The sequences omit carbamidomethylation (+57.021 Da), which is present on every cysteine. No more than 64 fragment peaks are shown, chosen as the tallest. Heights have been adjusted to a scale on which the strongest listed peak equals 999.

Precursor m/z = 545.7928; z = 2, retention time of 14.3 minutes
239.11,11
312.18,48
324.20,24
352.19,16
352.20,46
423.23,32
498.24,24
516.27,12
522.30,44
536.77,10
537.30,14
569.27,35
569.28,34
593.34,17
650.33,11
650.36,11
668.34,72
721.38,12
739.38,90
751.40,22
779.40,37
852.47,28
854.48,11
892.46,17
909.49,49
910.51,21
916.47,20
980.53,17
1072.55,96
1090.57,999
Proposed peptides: unknown
Neutral mass: 1089.571 Da

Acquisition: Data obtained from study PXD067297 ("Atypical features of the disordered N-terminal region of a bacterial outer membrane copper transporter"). Taxonomy: Caulobacter vibrioides NA1000. Conditions of this sample: strain: NA1000; medium: PYE. Enzyme: trypsin. The peptides were measured on timsTOF Pro.